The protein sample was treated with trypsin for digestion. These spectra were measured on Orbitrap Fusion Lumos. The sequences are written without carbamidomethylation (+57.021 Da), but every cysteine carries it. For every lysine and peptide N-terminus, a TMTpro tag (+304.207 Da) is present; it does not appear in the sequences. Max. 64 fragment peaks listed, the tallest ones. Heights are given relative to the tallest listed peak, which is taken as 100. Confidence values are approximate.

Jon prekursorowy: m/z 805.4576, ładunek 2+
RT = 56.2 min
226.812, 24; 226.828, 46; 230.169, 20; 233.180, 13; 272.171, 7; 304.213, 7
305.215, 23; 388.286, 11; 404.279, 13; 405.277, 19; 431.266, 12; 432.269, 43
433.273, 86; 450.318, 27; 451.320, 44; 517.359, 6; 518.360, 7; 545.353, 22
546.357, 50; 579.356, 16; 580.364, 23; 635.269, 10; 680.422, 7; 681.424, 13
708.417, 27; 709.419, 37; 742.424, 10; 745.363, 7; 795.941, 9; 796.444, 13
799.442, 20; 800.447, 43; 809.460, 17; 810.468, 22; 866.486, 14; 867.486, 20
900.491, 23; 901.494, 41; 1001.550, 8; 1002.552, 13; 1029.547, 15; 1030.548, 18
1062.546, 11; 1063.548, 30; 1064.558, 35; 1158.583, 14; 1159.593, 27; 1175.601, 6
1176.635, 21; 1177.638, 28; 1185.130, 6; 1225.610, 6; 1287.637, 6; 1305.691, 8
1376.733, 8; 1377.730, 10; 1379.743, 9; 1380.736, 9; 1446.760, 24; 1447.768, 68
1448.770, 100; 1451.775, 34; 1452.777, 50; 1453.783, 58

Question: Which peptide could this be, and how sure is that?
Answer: QLYTGYEK, probability 99%

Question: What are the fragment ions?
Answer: 433.273 = b1; 546.357 = b2; 451.320 = y1; 800.447 = y4; 901.494 = y5; 709.419 = b3; 1064.558 = y6; 1177.638 = y7; 1159.593 = b7; 305.215 = intact tag; 580.364 = y2; 810.468 = b4; 867.486 = b5; 405.277 = a1; 1030.548 = b6; 1002.552 = a6; 681.424 = a3; 518.360 = a2

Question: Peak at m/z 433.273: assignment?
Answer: mz=433.273; ion=b1; description=the first residue (Q), charge 1+

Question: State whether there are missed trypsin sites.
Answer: Zero.